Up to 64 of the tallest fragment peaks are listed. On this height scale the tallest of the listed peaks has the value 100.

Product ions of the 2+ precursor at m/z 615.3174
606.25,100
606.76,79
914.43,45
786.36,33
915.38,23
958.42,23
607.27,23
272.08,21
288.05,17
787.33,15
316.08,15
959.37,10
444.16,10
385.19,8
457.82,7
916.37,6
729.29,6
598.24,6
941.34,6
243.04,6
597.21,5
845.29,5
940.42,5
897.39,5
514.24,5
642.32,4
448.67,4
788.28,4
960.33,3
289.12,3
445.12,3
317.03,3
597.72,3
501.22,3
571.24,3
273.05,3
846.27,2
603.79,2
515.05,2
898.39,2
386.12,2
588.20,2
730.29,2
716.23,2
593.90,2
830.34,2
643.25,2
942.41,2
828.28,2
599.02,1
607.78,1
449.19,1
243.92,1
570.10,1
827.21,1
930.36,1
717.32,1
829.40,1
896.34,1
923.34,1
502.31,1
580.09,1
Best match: CAIIIQSYYR
ID confidence: uncertain
Explained peaks:
b3: 288.05
y3: 501.22
y3 13C: 502.31
b5: 514.24
y4-NH3: 571.24
y4: 588.20
parent-H2O++: 606.25
b6: 642.32
b6 13C: 643.25
b7: 729.29
b7 13C: 730.29

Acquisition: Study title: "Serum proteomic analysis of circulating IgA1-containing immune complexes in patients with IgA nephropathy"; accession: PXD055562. Source species: Homo sapiens. Sample details: material: blood serum; extract: polymeric IgA1 fraction. Peptides were produced with trypsin as the protease. Source instrument: LTQ Orbitrap Velos. Fragment tolerance: 0.5 m/z.